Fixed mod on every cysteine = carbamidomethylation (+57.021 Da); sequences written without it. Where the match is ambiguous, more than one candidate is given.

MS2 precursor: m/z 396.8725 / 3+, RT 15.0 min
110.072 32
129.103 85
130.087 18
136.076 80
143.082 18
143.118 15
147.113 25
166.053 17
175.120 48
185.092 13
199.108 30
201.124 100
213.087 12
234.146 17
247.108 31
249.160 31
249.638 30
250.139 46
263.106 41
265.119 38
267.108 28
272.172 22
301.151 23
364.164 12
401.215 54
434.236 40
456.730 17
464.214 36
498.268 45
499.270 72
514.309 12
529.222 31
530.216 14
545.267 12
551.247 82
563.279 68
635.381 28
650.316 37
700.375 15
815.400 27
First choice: YIPDADNKPR (0.95)
Modifications: none
Elemental formula: C52H81N15O17
Mass error: +1.8 ppm
Observed mass: 1187.596 Da
Cleavage: one end was not made by the enzyme
Order not shown by the fragments: Y1-I2, A5-D6, N7-K8
Fragment assignments:
  175.12 y1 +R
  272.17 y2 +P
  514.31 y4 +NK
  700.38 y6 +AD
  815.40 y7 +D
  456.73 y8++ +P
  249.16 a2
  136.08 Imm-Y

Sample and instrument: The biological source of the sample is Moorella thermoacetica ATCC 39073. Recorded for this sample: strain: ATCC 39073. The proteins were cleaved with trypsin. The fragmentation method was HCD, and the measurements were made on Orbitrap Fusion Lumos.